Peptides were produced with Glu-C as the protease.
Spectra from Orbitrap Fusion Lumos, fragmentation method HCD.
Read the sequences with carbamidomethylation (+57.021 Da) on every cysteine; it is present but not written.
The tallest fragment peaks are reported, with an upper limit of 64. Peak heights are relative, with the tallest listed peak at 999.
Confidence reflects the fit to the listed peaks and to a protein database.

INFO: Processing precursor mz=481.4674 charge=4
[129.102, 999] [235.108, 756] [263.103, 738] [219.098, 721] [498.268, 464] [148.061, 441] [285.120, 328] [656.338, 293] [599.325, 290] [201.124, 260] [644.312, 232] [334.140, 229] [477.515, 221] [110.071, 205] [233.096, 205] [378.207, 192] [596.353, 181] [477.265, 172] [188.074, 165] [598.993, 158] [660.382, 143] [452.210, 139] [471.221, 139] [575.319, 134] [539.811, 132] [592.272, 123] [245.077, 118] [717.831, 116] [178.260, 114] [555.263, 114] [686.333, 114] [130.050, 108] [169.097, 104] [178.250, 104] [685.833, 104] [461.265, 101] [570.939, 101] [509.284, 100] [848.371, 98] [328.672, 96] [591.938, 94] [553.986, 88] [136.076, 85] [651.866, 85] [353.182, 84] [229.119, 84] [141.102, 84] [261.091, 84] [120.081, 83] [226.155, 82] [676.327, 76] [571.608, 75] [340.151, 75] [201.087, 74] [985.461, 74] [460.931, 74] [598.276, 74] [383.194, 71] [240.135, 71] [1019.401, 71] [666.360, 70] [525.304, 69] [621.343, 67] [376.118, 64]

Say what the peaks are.
148.061 is y1 | 285.120 is y2 | 471.221 is y4 | 656.338 is y6 | 328.672 is y6²⁺ | 378.207 is y7²⁺ | 985.461 is y9 | 644.312 is y12²⁺ | 717.831 is y13²⁺ | 261.091 is b2 | 376.118 is b3 | 130.050 is y1-H2O | 685.833 is y13-CH4SO²⁺ | 233.096 is a2 | 110.071 is imm H | 686.333 is y13-CH4SO²⁺ M+1

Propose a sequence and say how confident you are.
- MEDLM[Oxidation]SSKDDVGKSVHE (prob. 99%)

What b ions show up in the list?
b2 and b3.

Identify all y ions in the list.
y1, y2, y4, y6, y7, y9, y12 and y13.